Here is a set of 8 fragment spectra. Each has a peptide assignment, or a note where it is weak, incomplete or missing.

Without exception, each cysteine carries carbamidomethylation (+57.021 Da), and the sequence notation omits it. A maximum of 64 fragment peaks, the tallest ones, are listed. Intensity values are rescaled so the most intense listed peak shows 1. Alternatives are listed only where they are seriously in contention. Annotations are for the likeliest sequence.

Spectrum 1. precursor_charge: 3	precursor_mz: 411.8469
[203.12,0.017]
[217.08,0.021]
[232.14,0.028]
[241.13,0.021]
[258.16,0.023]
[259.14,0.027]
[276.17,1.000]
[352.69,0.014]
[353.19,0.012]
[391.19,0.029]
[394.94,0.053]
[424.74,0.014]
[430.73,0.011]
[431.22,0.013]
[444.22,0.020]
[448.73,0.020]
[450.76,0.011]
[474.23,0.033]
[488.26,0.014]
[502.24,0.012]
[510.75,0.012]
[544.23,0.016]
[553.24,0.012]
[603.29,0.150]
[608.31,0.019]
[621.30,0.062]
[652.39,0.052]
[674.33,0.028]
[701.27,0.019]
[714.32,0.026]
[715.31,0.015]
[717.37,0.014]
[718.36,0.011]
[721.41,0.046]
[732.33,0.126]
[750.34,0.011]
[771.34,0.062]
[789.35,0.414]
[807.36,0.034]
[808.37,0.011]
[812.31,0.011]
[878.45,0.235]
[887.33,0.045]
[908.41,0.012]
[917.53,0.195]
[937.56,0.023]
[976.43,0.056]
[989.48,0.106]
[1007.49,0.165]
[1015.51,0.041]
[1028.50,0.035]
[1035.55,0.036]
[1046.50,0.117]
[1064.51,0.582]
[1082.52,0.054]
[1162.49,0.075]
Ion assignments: 217.08: int(DT), 258.16: y2-H2O, 259.14: y2-NH3, 276.17: y2, 391.19: y3, 444.22: int(GETR), 474.23: y4-H3PO4, 544.23: y8-H2O²⁺, 553.24: y8²⁺, 621.30: y5-H3PO4, 701.27: y5-H2O, 878.45: y7-H3PO4, 976.43: y7, 1007.49: y8-H3PO4, 1064.51: y9-H3PO4, 1162.49: y9
Top hit: AGETRFT[Phospho]DTR
Match probability: 0.90
Alternatives: AGET[Phospho]RFTDTR (0.05)
The doubt is over which residue is modified.
Mods: phosphorylation on T7
Molecular formula: C47H77N16O21P
Theoretical neutral mass: 1232.5187 Da
Backbone bonds with an ion: 5 of 9
Species: Homo sapiens

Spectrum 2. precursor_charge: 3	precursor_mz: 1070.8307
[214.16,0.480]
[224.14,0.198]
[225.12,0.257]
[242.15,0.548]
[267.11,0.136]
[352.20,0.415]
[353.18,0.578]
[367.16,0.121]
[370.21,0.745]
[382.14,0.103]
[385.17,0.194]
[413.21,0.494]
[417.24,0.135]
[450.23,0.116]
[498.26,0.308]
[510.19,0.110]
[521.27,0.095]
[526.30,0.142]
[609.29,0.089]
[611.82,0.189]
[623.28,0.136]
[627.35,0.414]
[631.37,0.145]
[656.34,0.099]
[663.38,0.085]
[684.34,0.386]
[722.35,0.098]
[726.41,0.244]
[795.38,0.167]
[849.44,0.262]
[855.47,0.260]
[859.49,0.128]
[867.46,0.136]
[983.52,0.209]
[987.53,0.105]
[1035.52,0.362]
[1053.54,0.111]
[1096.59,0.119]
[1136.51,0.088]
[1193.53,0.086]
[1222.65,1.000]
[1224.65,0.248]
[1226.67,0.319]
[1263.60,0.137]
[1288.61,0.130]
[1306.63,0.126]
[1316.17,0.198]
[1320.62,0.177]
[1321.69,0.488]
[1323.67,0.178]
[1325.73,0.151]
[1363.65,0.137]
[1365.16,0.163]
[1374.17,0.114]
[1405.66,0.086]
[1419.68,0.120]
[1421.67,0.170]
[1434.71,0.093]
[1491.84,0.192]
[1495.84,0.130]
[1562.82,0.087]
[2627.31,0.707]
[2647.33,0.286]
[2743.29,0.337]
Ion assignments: 214.16: a2, 224.14: b2-H2O, 225.12: b2-NH3, 242.15: b2, 267.11: int(HE), 352.20: b3-H2O, 353.18: b3-NH3, 370.21: b3, 385.17: int(PASE), 413.21: y3, 450.23: b4-NH3, 498.26: int(PASEL), 521.27: b5-NH3, 526.30: y4, 611.82: y11-H3PO4²⁺, 627.35: y5, 684.34: int(PASELW), 726.41: y6, 849.44: b8-H2O, 855.47: y7, 867.46: b8, 983.52: y8, 1035.52: b9-H2O, 1053.54: b9, 1096.59: y9, 1222.65: y11-H3PO4, 1263.60: y10, 1320.62: y11, 1419.68: y12, 2743.29: y26-H3PO4
Top hit: QLQPASELWSS[Phospho]DGAAGLVGS[Phospho]LQEVTIHEK
Match probability: 0.65
Alternatives: QLQPASELWS[Phospho]SDGAAGLVGS[Phospho]LQEVTIHEK (0.35)
The doubt is over which residue is modified.
Species: Homo sapiens

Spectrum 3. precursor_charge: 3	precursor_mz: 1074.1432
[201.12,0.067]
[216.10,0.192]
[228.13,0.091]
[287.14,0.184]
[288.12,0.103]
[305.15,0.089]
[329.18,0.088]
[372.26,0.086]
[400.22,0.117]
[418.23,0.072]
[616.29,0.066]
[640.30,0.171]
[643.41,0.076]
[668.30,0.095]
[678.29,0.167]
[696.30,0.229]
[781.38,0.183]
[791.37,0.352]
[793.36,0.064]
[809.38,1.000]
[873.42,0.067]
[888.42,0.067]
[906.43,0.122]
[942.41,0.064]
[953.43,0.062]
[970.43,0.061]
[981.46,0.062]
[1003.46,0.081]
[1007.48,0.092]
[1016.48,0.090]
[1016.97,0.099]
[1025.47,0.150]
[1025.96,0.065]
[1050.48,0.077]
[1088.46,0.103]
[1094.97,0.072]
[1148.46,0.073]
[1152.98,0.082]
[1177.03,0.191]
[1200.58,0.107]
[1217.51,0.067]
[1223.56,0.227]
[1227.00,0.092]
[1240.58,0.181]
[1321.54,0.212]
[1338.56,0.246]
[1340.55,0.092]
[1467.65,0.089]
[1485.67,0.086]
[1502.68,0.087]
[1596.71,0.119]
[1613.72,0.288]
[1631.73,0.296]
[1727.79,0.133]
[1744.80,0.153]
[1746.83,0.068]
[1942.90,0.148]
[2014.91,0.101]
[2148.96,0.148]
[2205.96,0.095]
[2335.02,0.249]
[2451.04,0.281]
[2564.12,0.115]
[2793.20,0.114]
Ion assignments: 201.12: b2, 329.18: y6-H3PO4²⁺, 372.26: y3, 793.36: y13²⁺, 1003.46: y18-H3PO4²⁺, 1177.03: y21-H3PO4²⁺, 1217.51: y21-NH3²⁺, 1502.68: b14-H2O, 2451.04: y21, 2564.12: y22, 2793.20: y24
Top hit: LSLNNDIFEANSDSDQQSETKEDTS[Phospho]PKK
Match probability: 0.40
Alternatives: LSLNNDIFEANSDSDQQSET[Phospho]KEDTSPKK (0.20); LSLNNDIFEANSDSDQQS[Phospho]ETKEDTSPKK (0.15); LSLNNDIFEANSDSDQQSETKEDT[Phospho]SPKK (0.10)
The doubt is over which residue is modified.
Species: Homo sapiens

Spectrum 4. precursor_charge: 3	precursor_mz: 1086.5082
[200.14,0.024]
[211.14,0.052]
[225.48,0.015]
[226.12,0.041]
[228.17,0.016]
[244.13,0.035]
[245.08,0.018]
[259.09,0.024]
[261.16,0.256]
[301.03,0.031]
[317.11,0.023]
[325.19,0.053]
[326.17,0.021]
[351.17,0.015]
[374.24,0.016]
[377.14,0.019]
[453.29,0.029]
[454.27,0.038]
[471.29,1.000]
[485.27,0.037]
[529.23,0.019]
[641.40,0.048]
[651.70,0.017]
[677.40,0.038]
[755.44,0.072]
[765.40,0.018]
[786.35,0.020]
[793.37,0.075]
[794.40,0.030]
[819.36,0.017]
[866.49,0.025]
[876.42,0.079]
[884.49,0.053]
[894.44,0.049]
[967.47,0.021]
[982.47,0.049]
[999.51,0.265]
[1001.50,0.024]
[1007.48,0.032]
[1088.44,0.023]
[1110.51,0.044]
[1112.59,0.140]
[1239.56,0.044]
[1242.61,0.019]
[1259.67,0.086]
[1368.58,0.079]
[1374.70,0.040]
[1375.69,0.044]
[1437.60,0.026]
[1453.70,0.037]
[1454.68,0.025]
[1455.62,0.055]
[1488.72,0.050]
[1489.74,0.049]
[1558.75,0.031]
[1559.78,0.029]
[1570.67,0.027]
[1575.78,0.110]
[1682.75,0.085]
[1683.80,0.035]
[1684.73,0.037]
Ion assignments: 211.14: b2-NH3, 228.17: b2, 244.13: y2-NH3, 245.08: int(DE), 259.09: int(EE), 261.16: y2, 317.11: int(SND), 325.19: int(PIN), 374.24: y3, 377.14: int(NDF), 454.27: y4-NH3, 471.29: y4, 485.27: b5-H3PO4, 641.40: y6, 755.44: y7, 793.37: b7, 866.49: y8-H2O, 876.42: b8-H2O, 884.49: y8, 894.44: b8, 982.47: y9-NH3, 999.51: y9, 1110.51: b10, 1112.59: y10, 1239.56: b11, 1259.67: y11, 1368.58: b12, 1374.70: y12, 1437.60: b13-H2O, 1455.62: b13, 1488.72: y13, 1558.75: y14-NH3, 1575.78: y14, 1682.75: b15
Top hit: KVTSS[Phospho]PITSEEESNLSNDFIDENGLPINK
Match probability: 0.65
Alternatives: KVTS[Phospho]SPITSEEESNLSNDFIDENGLPINK (0.20); KVT[Phospho]SSPITSEEESNLSNDFIDENGLPINK (0.10)
The doubt is over which residue is modified.
Species: Homo sapiens

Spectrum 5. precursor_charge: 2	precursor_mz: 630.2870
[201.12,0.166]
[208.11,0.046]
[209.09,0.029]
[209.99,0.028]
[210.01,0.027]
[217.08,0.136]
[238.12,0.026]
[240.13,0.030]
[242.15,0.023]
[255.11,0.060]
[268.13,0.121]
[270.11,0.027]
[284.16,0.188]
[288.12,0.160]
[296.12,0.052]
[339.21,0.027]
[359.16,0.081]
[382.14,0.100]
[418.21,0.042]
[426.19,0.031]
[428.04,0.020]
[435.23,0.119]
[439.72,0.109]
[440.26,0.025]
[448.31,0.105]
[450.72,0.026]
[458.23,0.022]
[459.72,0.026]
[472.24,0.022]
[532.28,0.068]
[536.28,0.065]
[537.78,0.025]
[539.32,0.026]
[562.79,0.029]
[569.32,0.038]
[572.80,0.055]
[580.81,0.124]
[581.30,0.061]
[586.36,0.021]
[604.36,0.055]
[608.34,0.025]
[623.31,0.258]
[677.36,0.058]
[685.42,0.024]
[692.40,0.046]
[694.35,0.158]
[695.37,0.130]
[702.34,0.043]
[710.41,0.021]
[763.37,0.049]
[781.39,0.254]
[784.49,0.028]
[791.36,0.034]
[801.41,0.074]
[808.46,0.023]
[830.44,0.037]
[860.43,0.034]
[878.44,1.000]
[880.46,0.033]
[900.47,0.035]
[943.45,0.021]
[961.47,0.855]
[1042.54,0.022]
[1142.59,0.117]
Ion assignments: 201.12: b2, 284.16: b3-H3PO4, 382.14: b3, 418.21: y3-NH3, 435.23: y3, 439.72: y8²⁺, 536.28: y4, 537.78: y10-H3PO4²⁺, 581.30: prec-H3PO4²⁺, 623.31: y5, 694.35: y6, 763.37: y7-H2O, 781.39: y7, 860.43: y8-H2O, 878.44: y8, 961.47: y9-H3PO4
Top hit: SLT[Phospho]PSASTPYR
Match probability: 0.99
Mods: phosphorylation on T3
Molecular formula: C51H83N14O21P
Theoretical neutral mass: 1258.5595 Da
Backbone bonds with an ion: 7 of 10
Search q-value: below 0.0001
Species: Homo sapiens

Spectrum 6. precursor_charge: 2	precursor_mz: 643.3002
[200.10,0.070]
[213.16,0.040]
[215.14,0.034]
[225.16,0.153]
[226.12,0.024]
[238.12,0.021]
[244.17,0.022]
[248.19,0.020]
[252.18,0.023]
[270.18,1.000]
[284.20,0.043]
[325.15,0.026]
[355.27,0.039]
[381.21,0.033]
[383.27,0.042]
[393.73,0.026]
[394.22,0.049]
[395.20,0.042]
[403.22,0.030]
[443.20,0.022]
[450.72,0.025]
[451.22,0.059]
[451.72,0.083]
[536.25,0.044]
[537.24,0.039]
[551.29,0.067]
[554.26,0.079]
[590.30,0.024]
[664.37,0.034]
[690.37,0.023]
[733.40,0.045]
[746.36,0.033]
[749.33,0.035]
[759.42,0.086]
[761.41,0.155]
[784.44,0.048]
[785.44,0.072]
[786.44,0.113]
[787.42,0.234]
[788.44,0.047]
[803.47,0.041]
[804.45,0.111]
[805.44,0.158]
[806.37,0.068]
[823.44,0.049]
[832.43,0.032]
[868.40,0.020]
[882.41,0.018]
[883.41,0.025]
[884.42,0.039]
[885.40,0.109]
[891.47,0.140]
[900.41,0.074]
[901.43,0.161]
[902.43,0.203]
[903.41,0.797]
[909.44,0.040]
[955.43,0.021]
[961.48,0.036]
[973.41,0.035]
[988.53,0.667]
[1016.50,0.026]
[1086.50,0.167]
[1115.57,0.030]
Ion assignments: 200.10: b2, 270.18: int(LGV), 395.20: y3, 443.20: y8-NH3²⁺, 451.72: y8²⁺, 551.29: y5, 664.37: y6, 733.40: y7-H3PO4, 804.45: y8-H3PO4, 884.42: y8-H2O, 885.40: y8-NH3, 891.47: y9-H3PO4, 902.43: y8, 988.53: y10-H3PO4, 1086.50: y10
Top hit: AQPSAS[Phospho]LGVGYR
Match probability: 0.99
Mods: phosphorylation on S6
Molecular formula: C52H85N16O20P
Theoretical neutral mass: 1284.5864 Da
Backbone bonds with an ion: 5 of 11
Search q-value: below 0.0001
Species: Homo sapiens

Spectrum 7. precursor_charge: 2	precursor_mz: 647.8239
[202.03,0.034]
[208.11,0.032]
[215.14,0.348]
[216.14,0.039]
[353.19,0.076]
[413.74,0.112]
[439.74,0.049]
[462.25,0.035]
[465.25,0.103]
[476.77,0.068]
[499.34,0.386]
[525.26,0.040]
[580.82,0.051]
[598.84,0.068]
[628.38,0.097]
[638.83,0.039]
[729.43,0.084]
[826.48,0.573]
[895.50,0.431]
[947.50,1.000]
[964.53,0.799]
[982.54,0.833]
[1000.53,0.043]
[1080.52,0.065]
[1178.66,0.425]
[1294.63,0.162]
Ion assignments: 215.14: b2, 413.74: y7²⁺, 499.34: y4, 598.84: prec-H3PO4²⁺, 628.38: y5, 729.43: y6, 826.48: y7, 895.50: y8-H3PO4, 982.54: y9-H3PO4, 1080.52: y9
Top hit: TLSS[Phospho]PTEPVKR
Match probability: 0.98
Mods: phosphorylation on S4
Molecular formula: C52H92N15O21P
Theoretical neutral mass: 1293.6330 Da
Backbone bonds with an ion: 5 of 10
Species: Homo sapiens

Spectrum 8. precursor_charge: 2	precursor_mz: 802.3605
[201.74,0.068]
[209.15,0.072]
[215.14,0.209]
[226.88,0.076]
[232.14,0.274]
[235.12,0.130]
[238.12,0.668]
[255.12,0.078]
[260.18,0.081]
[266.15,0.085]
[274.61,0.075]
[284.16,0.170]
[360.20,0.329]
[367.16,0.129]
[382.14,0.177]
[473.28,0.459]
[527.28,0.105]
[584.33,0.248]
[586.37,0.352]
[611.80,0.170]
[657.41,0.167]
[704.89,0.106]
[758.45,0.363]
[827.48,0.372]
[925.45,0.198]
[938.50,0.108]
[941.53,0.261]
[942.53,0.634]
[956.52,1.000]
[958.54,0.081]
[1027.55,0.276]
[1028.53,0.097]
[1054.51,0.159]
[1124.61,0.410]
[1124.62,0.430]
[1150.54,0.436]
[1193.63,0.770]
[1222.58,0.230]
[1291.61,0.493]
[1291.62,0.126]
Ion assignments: 215.14: b2, 232.14: y2, 284.16: b3-H3PO4, 360.20: y3, 382.14: b3, 473.28: y4, 586.37: y5, 611.80: y11²⁺, 657.41: y6, 758.45: y7, 827.48: y8-H3PO4, 925.45: y8, 956.52: y9-H3PO4, 1027.55: y10-H3PO4, 1054.51: y9, 1124.61: y11-H3PO4, 1222.58: y11, 1291.61: y12-H3PO4
Top hit: TIS[Phospho]PAES[Phospho]TALLQGR
Match probability: 0.90
Alternatives: TIS[Phospho]PAEST[Phospho]ALLQGR (0.05)
The doubt is over which residue is modified.
Mods: phosphorylation on S3 and phosphorylation on S7
Molecular formula: C61H108N18O28P2
Theoretical neutral mass: 1602.7056 Da
Backbone bonds with an ion: 10 of 13
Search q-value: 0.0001
Species: Homo sapiens

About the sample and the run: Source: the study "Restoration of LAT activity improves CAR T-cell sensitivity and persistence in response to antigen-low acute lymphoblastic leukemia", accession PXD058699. The origin of the sample is Homo sapiens. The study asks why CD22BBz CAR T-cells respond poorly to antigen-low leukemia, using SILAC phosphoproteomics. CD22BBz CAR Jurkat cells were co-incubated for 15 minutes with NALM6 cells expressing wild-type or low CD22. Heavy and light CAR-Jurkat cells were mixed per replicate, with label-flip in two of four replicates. The protein sample was treated with trypsin for digestion. Source instrument: Q Exactive HF-X. Processing: isotope clusters collapsed and converted to charge 1; other peaks left as measured.